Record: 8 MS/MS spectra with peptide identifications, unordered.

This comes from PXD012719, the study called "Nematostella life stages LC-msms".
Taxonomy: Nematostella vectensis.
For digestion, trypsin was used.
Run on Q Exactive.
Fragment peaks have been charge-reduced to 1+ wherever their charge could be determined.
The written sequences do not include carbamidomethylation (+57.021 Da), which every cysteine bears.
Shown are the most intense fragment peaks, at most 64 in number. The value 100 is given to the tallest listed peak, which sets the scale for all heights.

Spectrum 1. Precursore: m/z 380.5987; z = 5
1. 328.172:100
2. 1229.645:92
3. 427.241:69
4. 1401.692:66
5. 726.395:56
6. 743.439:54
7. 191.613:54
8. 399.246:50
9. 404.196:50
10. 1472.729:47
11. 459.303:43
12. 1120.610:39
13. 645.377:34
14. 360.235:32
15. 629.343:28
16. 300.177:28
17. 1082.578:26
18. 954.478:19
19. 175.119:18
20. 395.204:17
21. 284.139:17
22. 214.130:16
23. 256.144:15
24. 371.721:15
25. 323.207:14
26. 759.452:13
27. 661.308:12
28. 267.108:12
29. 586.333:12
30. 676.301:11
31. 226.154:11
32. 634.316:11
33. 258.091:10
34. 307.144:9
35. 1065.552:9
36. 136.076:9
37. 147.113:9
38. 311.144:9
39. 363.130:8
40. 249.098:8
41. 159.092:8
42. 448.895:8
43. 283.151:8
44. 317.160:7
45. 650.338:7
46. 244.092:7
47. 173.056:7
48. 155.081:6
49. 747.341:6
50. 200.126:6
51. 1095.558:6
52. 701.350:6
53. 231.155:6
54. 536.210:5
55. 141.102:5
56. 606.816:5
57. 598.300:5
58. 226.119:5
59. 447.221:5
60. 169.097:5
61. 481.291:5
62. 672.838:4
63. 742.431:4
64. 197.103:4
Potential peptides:
#1 RGNVAGDFKNNPPKPCK [99%]
Modified residues: only the fixed ones | Matched intensity: 59% | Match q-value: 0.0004
Interpreted peaks:
1. 328.172:100 "b3"
2. 1229.645:92 "y10"
3. 427.241:69 "b4"
4. 1401.692:66 "y12"
5. 726.395:56 "y6"
6. 743.439:54 "?"
7. 191.613:54 "?"
8. 399.246:50 "a4"
9. 404.196:50 "y3"
10. 1472.729:47 "y13"
11. 459.303:43 "?"
12. 1120.610:39 "?"
13. 645.377:34 "?"
14. 360.235:32 "?"
15. 629.343:28 "y5"
16. 300.177:28 "a3"
17. 1082.578:26 "y9"
18. 954.478:19 "y8"
19. 175.119:18 "?"
20. 395.204:17 "?"
21. 284.139:17 "?"
22. 214.130:16 "b2"
23. 256.144:15 "?"
24. 371.721:15 "?"
25. 323.207:14 "internal-PPK"
26. 759.452:13 "?"
27. 661.308:12 "?"
28. 267.108:12 "?"
29. 586.333:12 "?"
30. 676.301:11 "?"
31. 226.154:11 "internal-PK"
32. 634.316:11 "?"
33. 258.091:10 "internal-PC"
34. 307.144:9 "y2"
35. 1065.552:9 "y9-17"
36. 136.076:9 "?"
37. 147.113:9 "y1"
38. 311.144:9 "b3-17"
39. 363.130:8 "?"
40. 249.098:8 "?"
41. 159.092:8 "?"
42. 448.895:8 "y11^3"
43. 283.151:8 "?"
44. 317.160:7 "?"
45. 650.338:7 "?"
46. 244.092:7 "internal-AGD"
47. 173.056:7 "internal-GD"
48. 155.081:6 "?"
49. 747.341:6 "?"
50. 200.126:6 "?"
51. 1095.558:6 "?"
52. 701.350:6 "y12^2"
53. 231.155:6 "?"
54. 536.210:5 "?"
55. 141.102:5 "?"
56. 606.816:5 "y10-17^2"
57. 598.300:5 "?"
58. 226.119:5 "?"
59. 447.221:5 "?"
60. 169.097:5 "?"
61. 481.291:5 "?"
62. 672.838:4 "y11^2"
63. 742.431:4 "?"
64. 197.103:4 "b2-17"

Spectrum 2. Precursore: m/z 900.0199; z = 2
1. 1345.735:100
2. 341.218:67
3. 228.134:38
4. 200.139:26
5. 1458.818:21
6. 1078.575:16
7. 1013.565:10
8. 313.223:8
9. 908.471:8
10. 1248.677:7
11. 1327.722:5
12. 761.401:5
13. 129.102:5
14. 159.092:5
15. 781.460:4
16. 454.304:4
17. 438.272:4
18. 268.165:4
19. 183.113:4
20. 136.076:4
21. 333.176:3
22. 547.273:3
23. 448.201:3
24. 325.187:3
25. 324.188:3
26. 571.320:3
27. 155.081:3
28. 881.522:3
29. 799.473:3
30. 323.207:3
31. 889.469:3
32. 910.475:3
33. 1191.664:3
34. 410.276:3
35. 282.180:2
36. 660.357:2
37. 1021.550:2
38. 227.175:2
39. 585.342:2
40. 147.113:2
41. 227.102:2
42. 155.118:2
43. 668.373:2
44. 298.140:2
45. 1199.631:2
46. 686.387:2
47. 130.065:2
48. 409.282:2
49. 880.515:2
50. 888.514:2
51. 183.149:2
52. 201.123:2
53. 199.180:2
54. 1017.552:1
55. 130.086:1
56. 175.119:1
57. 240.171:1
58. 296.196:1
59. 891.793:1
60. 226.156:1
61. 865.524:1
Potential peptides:
#1 NLILPGIGLFTIVDGEK [99%]
Modified residues: none | Matched intensity: 83% | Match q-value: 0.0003 | Source protein: NEDD8-activating enzyme E1 regulatory subunit (NEMVEDRAFT_v1g182319, A7RV71) | Residues: 47-63 | Protein's organism: Nematostella vectensis
Interpreted peaks:
1. 1345.735:100 "y13"
2. 341.218:67 "b3"
3. 228.134:38 "b2"
4. 200.139:26 "a2"
5. 1458.818:21 "y14"
6. 1078.575:16 "y10"
7. 1013.565:10 "?"
8. 313.223:8 "a3"
9. 908.471:8 "y8"
10. 1248.677:7 "y12"
11. 1327.722:5 "y13-18"
12. 761.401:5 "y7"
13. 129.102:5 "y1-18"
14. 159.092:5 "?"
15. 781.460:4 "?"
16. 454.304:4 "b4"
17. 438.272:4 "internal-PGIGL"
18. 268.165:4 "internal-LPG"
19. 183.113:4 "?"
20. 136.076:4 "?"
21. 333.176:3 "y3"
22. 547.273:3 "y5"
23. 448.201:3 "y4"
24. 325.187:3 "internal-PGIG"
25. 324.188:3 "b3-17"
26. 571.320:3 "?"
27. 155.081:3 "internal-PG"
28. 881.522:3 "?"
29. 799.473:3 "?"
30. 323.207:3 "b3-18"
31. 889.469:3 "?"
32. 910.475:3 "?"
33. 1191.664:3 "y11"
34. 410.276:3 "?"
35. 282.180:2 "?"
36. 660.357:2 "y6"
37. 1021.550:2 "y9"
38. 227.175:2 "internal-LI"
39. 585.342:2 "internal-PGIGLF"
40. 147.113:2 "y1"
41. 227.102:2 "?"
42. 155.118:2 "?"
43. 668.373:2 "?"
44. 298.140:2 "?"
45. 1199.631:2 "?"
46. 686.387:2 "?"
47. 130.065:2 "?"
48. 409.282:2 "?"
49. 880.515:2 "?"
50. 888.514:2 "?"
51. 183.149:2 "?"
52. 201.123:2 "?"
53. 199.180:2 "internal-LI-28"
54. 1017.552:1 "?"
55. 130.086:1 "y1-17"
56. 175.119:1 "?"
57. 240.171:1 "?"
58. 296.196:1 "?"
59. 891.793:1 "?"
60. 226.156:1 "?"
61. 865.524:1 "?"

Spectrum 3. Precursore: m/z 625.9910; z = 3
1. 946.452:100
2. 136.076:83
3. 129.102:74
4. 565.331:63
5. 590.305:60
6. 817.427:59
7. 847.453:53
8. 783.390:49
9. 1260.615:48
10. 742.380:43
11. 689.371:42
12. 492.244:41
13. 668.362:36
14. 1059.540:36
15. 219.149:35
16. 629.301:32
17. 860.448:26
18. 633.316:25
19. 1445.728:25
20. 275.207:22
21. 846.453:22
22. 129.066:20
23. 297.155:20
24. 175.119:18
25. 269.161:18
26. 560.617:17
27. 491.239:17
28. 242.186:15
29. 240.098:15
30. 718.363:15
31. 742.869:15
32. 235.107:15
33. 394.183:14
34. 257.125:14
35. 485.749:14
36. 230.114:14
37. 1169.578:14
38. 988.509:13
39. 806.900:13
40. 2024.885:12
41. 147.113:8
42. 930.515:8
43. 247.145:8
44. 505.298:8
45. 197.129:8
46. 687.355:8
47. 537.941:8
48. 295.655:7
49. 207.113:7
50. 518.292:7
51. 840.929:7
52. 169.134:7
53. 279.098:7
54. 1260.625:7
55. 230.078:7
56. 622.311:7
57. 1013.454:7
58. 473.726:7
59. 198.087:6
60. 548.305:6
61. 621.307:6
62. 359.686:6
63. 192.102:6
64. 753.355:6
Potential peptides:
#1 VPHNAAVQIYDYTEKK [99%]
Modified residues: none | Matched intensity: 48% | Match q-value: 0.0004
Interpreted peaks:
1. 946.452:100 "y7"
2. 136.076:83 "Y immonium"
3. 129.102:74 "y1-18"
4. 565.331:63 "?"
5. 590.305:60 "b6"
6. 817.427:59 "b8"
7. 847.453:53 "?"
8. 783.390:49 "y6"
9. 1260.615:48 "?"
10. 742.380:43 "?"
11. 689.371:42 "b7"
12. 492.244:41 "?"
13. 668.362:36 "y5"
14. 1059.540:36 "y8"
15. 219.149:35 "?"
16. 629.301:32 "?"
17. 860.448:26 "?"
18. 633.316:25 "?"
19. 1445.728:25 "?"
20. 275.207:22 "y2"
21. 846.453:22 "?"
22. 129.066:20 "?"
23. 297.155:20 "?"
24. 175.119:18 "?"
25. 269.161:18 "?"
26. 560.617:17 "y14^3"
27. 491.239:17 "internal-PHNAA"
28. 242.186:15 "?"
29. 240.098:15 "?"
30. 718.363:15 "?"
31. 742.869:15 "?"
32. 235.107:15 "?"
33. 394.183:14 "internal-HNAA"
34. 257.125:14 "internal-NAA"
35. 485.749:14 "?"
36. 230.114:14 "?"
37. 1169.578:14 "y9-18"
38. 988.509:13 "?"
39. 806.900:13 "?"
40. 2024.885:12 "?"
41. 147.113:8 "y1"
42. 930.515:8 "b9"
43. 247.145:8 "?"
44. 505.298:8 "y4"
45. 197.129:8 "b2"
46. 687.355:8 "?"
47. 537.941:8 "?"
48. 295.655:7 "b6^2"
49. 207.113:7 "?"
50. 518.292:7 "?"
51. 840.929:7 "?"
52. 169.134:7 "a2"
53. 279.098:7 "?"
54. 1260.625:7 "?"
55. 230.078:7 "?"
56. 622.311:7 "?"
57. 1013.454:7 "?"
58. 473.726:7 "y7^2"
59. 198.087:6 "?"
60. 548.305:6 "?"
61. 621.307:6 "?"
62. 359.686:6 "?"
63. 192.102:6 "?"
64. 753.355:6 "?"

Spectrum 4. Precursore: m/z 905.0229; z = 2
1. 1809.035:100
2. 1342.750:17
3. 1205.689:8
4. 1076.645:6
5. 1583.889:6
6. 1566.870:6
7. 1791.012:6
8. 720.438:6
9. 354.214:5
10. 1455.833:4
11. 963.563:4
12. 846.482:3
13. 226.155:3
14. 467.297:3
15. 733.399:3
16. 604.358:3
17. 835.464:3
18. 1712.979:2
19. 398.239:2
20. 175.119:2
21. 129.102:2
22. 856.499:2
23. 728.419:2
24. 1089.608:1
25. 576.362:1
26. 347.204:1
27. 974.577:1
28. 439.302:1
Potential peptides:
#1 PKQIHEIKDFLITAR [99%]
Modified residues: none | Matched intensity: 94% | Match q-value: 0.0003 | Source protein: Large ribosomal subunit protein eL38 (NEMVEDRAFT_v1g226298, A7RKV4) | Residues: 2-16 | Protein's organism: Nematostella vectensis
Interpreted peaks:
1. 1809.035:100 "prec"
2. 1342.750:17 "y11"
3. 1205.689:8 "y10"
4. 1076.645:6 "y9"
5. 1583.889:6 "y13"
6. 1566.870:6 "y13-17"
7. 1791.012:6 "?"
8. 720.438:6 "y6"
9. 354.214:5 "b3"
10. 1455.833:4 "y12"
11. 963.563:4 "y8"
12. 846.482:3 "b7"
13. 226.155:3 "b2"
14. 467.297:3 "b4"
15. 733.399:3 "b6"
16. 604.358:3 "b5"
17. 835.464:3 "y7"
18. 1712.979:2 "?"
19. 398.239:2 "?"
20. 175.119:2 "y1"
21. 129.102:2 "?"
22. 856.499:2 "y14^2"
23. 728.419:2 "y12^2"
24. 1089.608:1 "b9"
25. 576.362:1 "a5"
26. 347.204:1 "y3"
27. 974.577:1 "b8"
28. 439.302:1 "a4"

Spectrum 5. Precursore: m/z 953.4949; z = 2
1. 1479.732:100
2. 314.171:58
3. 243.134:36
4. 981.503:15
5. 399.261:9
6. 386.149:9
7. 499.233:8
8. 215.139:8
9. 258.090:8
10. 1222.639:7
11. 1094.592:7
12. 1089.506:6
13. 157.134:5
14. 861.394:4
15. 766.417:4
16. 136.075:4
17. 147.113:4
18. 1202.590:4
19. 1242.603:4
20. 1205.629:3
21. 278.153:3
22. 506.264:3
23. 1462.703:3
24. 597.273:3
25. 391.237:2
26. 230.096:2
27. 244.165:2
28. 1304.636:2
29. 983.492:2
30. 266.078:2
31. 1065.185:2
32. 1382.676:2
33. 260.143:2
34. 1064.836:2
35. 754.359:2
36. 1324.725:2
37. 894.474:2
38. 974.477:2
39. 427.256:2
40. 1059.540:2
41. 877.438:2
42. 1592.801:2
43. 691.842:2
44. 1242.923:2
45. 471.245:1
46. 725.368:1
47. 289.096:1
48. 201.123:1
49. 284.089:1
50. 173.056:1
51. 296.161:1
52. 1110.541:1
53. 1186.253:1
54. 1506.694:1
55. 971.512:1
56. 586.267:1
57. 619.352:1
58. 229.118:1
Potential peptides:
#1 LEAIPCQISQFIDLMK [99%]
Modified residues: only the fixed ones | Matched intensity: 82% | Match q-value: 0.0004 | Source protein: DUF885 domain-containing protein (NEMVEDRAFT_v1g203154, A7RWF4) | Residues: 122-137 | Protein's organism: Nematostella vectensis
Interpreted peaks:
1. 1479.732:100 "y12"
2. 314.171:58 "b3"
3. 243.134:36 "b2"
4. 981.503:15 "y8"
5. 399.261:9 "a4"
6. 386.149:9 "internal-PCQ"
7. 499.233:8 "internal-IPCQ"
8. 215.139:8 "a2"
9. 258.090:8 "internal-PC"
10. 1222.639:7 "y10"
11. 1094.592:7 "y9"
12. 1089.506:6 "?"
13. 157.134:5 "?"
14. 861.394:4 "?"
15. 766.417:4 "y6"
16. 136.075:4 "?"
17. 147.113:4 "y1"
18. 1202.590:4 "?"
19. 1242.603:4 "?"
20. 1205.629:3 "y10-17"
21. 278.153:3 "y2"
22. 506.264:3 "y4"
23. 1462.703:3 "y12-17"
24. 597.273:3 "?"
25. 391.237:2 "y3"
26. 230.096:2 "internal-PC-28"
27. 244.165:2 "?"
28. 1304.636:2 "?"
29. 983.492:2 "?"
30. 266.078:2 "?"
31. 1065.185:2 "?"
32. 1382.676:2 "y11"
33. 260.143:2 "y2-18"
34. 1064.836:2 "?"
35. 754.359:2 "?"
36. 1324.725:2 "?"
37. 894.474:2 "y7"
38. 974.477:2 "?"
39. 427.256:2 "b4"
40. 1059.540:2 "?"
41. 877.438:2 "?"
42. 1592.801:2 "?"
43. 691.842:2 "y11^2"
44. 1242.923:2 "?"
45. 471.245:1 "?"
46. 725.368:1 "?"
47. 289.096:1 "internal-CQ"
48. 201.123:1 "internal-IS"
49. 284.089:1 "?"
50. 173.056:1 "?"
51. 296.161:1 "b3-18"
52. 1110.541:1 "?"
53. 1186.253:1 "?"
54. 1506.694:1 "?"
55. 971.512:1 "?"
56. 586.267:1 "internal-PCQIS"
57. 619.352:1 "y5"
58. 229.118:1 "internal-ID"

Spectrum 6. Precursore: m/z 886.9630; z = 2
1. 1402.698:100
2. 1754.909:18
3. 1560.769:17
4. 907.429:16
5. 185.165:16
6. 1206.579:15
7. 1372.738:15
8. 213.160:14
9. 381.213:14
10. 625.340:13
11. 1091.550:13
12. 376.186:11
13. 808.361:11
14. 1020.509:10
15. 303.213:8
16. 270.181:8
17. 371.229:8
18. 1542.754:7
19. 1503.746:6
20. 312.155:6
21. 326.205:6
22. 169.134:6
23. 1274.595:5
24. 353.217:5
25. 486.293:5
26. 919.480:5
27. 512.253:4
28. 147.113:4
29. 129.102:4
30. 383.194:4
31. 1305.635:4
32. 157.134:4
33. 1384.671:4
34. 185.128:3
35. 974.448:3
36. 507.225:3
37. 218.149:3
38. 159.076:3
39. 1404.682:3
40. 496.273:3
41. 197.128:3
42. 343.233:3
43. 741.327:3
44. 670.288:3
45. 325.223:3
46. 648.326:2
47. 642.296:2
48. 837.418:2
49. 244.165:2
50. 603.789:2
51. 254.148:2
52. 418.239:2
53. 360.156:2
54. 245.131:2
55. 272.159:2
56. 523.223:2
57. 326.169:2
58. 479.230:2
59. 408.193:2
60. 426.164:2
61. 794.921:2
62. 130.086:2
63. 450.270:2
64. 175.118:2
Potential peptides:
#1 VLGTPVDAIVCTEDRK [99%]
Modified residues: only the fixed ones | Matched intensity: 69% | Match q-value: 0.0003
Interpreted peaks:
1. 1402.698:100 "y12"
2. 1754.909:18 "?"
3. 1560.769:17 "y14"
4. 907.429:16 "y7"
5. 185.165:16 "a2"
6. 1206.579:15 "y10"
7. 1372.738:15 "?"
8. 213.160:14 "b2"
9. 381.213:14 "?"
10. 625.340:13 "?"
11. 1091.550:13 "y9"
12. 376.186:11 "?"
13. 808.361:11 "y6"
14. 1020.509:10 "y8"
15. 303.213:8 "y2"
16. 270.181:8 "b3"
17. 371.229:8 "b4"
18. 1542.754:7 "y14-18"
19. 1503.746:6 "y13"
20. 312.155:6 "internal-PVD"
21. 326.205:6 "?"
22. 169.134:6 "internal-PV-28"
23. 1274.595:5 "?"
24. 353.217:5 "b4-18"
25. 486.293:5 "?"
26. 919.480:5 "?"
27. 512.253:4 "?"
28. 147.113:4 "y1"
29. 129.102:4 "y1-18"
30. 383.194:4 "internal-PVDA"
31. 1305.635:4 "y11"
32. 157.134:4 "internal-AI-28"
33. 1384.671:4 "?"
34. 185.128:3 "internal-AI"
35. 974.448:3 "?"
36. 507.225:3 "?"
37. 218.149:3 "?"
38. 159.076:3 "internal-GT"
39. 1404.682:3 "?"
40. 496.273:3 "internal-PVDAI"
41. 197.128:3 "internal-PV"
42. 343.233:3 "a4"
43. 741.327:3 "?"
44. 670.288:3 "?"
45. 325.223:3 "?"
46. 648.326:2 "y5"
47. 642.296:2 "?"
48. 837.418:2 "?"
49. 244.165:2 "?"
50. 603.789:2 "y10^2"
51. 254.148:2 "internal-LGT-18"
52. 418.239:2 "y3"
53. 360.156:2 "?"
54. 245.131:2 "?"
55. 272.159:2 "internal-LGT"
56. 523.223:2 "?"
57. 326.169:2 "?"
58. 479.230:2 "?"
59. 408.193:2 "?"
60. 426.164:2 "?"
61. 794.921:2 "?"
62. 130.086:2 "y1-17"
63. 450.270:2 "b5-18"
64. 175.118:2 "?"

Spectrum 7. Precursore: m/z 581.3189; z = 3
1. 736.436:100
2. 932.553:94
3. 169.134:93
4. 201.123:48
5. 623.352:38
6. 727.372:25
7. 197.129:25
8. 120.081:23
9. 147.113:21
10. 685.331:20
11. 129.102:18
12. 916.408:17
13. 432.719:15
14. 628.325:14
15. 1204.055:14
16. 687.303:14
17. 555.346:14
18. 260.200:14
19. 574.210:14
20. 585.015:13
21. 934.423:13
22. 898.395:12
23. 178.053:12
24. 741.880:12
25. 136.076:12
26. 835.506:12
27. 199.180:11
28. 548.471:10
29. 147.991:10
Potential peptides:
#1 DRDNLLHMLFNLIK [90%]
Modified residues: none | Matched intensity: 22% | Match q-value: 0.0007 | Source protein: LisH domain-containing protein (NEMVEDRAFT_v1g128004, A7SQW5) | Residues: 180-193 | Protein's organism: Nematostella vectensis
Interpreted peaks:
1. 736.436:100 "?"
2. 932.553:94 "?"
3. 169.134:93 "?"
4. 201.123:48 "?"
5. 623.352:38 "?"
6. 727.372:25 "b6"
7. 197.129:25 "?"
8. 120.081:23 "F immonium"
9. 147.113:21 "y1"
10. 685.331:20 "b11^2"
11. 129.102:18 "y1-18"
12. 916.408:17 "?"
13. 432.719:15 "b7^2"
14. 628.325:14 "b10^2"
15. 1204.055:14 "?"
16. 687.303:14 "?"
17. 555.346:14 "?"
18. 260.200:14 "y2"
19. 574.210:14 "?"
20. 585.015:13 "?"
21. 934.423:13 "?"
22. 898.395:12 "?"
23. 178.053:12 "?"
24. 741.880:12 "b12^2"
25. 136.076:12 "?"
26. 835.506:12 "?"
27. 199.180:11 "?"
28. 548.471:10 "?"
29. 147.991:10 "?"

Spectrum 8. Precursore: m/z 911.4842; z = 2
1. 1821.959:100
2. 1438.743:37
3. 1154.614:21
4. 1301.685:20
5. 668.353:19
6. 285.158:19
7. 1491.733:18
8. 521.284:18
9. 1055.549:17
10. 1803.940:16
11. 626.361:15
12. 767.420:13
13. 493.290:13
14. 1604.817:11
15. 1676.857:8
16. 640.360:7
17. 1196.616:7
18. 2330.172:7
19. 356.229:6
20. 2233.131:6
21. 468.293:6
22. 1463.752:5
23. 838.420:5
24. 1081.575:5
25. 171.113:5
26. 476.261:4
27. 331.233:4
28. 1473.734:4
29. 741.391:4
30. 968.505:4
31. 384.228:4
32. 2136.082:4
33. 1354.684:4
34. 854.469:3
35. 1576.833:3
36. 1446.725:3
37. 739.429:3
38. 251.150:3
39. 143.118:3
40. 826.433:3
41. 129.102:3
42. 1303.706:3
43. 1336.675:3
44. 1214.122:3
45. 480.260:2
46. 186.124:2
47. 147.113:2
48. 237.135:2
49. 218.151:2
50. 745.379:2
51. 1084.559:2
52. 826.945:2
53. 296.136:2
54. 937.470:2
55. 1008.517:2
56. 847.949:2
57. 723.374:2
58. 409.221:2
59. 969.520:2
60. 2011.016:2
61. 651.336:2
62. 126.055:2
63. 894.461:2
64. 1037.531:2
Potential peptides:
#1 GLNVHFVSNIDGTHLAK [99%]
Modified residues: none | Matched intensity: 83% | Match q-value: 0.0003 | Source protein: Glucose-6-phosphate isomerase (NEMVEDRAFT_v1g189712, A7SGU1) | Residues: 178-194 | Protein's organism: Nematostella vectensis
Interpreted peaks:
1. 1821.959:100 "prec"
2. 1438.743:37 "y13"
3. 1154.614:21 "y11"
4. 1301.685:20 "y12"
5. 668.353:19 "b6"
6. 285.158:19 "b3"
7. 1491.733:18 "b14"
8. 521.284:18 "b5"
9. 1055.549:17 "y10"
10. 1803.940:16 "?"
11. 626.361:15 "y6"
12. 767.420:13 "b7"
13. 493.290:13 "a5"
14. 1604.817:11 "b15"
15. 1676.857:8 "?"
16. 640.360:7 "a6"
17. 1196.616:7 "b11"
18. 2330.172:7 "?"
19. 356.229:6 "a4"
20. 2233.131:6 "?"
21. 468.293:6 "y4"
22. 1463.752:5 "?"
23. 838.420:5 "b16^2"
24. 1081.575:5 "b10"
25. 171.113:5 "b2"
26. 476.261:4 "?"
27. 331.233:4 "y3"
28. 1473.734:4 "b14-18"
29. 741.391:4 "y7"
30. 968.505:4 "b9"
31. 384.228:4 "b4"
32. 2136.082:4 "?"
33. 1354.684:4 "b13"
34. 854.469:3 "?"
35. 1576.833:3 "a15"
36. 1446.725:3 "?"
37. 739.429:3 "a7"
38. 251.150:3 "internal-HL"
39. 143.118:3 "a2"
40. 826.433:3 "y15^2"
41. 129.102:3 "y1-18"
42. 1303.706:3 "?"
43. 1336.675:3 "b13-18"
44. 1214.122:3 "?"
45. 480.260:2 "?"
46. 186.124:2 "?"
47. 147.113:2 "y1"
48. 237.135:2 "internal-VH"
49. 218.151:2 "y2"
50. 745.379:2 "?"
51. 1084.559:2 "?"
52. 826.945:2 "?"
53. 296.136:2 "internal-GTH"
54. 937.470:2 "?"
55. 1008.517:2 "?"
56. 847.949:2 "?"
57. 723.374:2 "y7-18"
58. 409.221:2 "internal-GTHL"
59. 969.520:2 "?"
60. 2011.016:2 "?"
61. 651.336:2 "y12^2"
62. 126.055:2 "?"
63. 894.461:2 "?"
64. 1037.531:2 "y10-18"